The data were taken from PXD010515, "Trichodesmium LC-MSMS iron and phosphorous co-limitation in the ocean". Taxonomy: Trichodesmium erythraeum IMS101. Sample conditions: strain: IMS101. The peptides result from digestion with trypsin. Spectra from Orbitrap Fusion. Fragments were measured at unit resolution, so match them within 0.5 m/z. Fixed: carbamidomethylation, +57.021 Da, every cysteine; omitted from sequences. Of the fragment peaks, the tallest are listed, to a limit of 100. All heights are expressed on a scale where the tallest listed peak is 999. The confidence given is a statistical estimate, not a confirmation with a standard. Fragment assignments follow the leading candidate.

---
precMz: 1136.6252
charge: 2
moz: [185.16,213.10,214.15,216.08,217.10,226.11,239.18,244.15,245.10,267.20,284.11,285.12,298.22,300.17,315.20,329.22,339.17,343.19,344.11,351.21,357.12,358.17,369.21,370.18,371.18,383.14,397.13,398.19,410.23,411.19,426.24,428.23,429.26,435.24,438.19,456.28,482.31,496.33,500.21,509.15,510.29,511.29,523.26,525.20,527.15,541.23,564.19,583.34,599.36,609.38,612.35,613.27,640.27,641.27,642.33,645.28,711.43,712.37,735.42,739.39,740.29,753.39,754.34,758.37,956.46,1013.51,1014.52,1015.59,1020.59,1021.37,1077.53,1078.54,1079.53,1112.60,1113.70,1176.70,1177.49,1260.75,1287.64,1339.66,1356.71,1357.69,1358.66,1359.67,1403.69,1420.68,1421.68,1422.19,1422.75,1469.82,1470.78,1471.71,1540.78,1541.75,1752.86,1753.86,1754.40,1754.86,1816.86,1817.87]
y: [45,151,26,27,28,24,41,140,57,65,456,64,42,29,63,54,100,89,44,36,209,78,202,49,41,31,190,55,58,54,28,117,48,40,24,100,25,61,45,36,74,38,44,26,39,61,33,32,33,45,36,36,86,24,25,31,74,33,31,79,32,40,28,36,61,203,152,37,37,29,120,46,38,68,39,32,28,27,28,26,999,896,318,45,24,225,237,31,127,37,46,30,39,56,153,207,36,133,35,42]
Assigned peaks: {"435.24": "y3", "564.19": "y4", "1020.59": "y8", "1077.53": "y9", "1176.70": "y10", "1420.68": "y12", "1816.86": "y16", "213.10": "b2", "300.17": "b3", "357.12": "b4", "456.28": "b5", "739.39": "b8", "645.28": "y5-H2O", "1403.69": "y12-NH3", "339.17": "b4-H2O", "438.19": "b5-H2O", "185.16": "a2", "329.22": "a4", "428.23": "a5", "525.20": "a6", "640.27": "a7", "740.29": "b8 M+1", "1421.68": "y12 M+1", "1817.87": "y16 M+1"}
Top candidate: IVSGVPDAIPFVGPFIVELM(ox)R
P(correct): 0.90
Elemental formula: C107H170N24O28S; Calculated mass: 2271.2337 Da; Intensity explained: 22%; Neutral mass: 2271.236 Da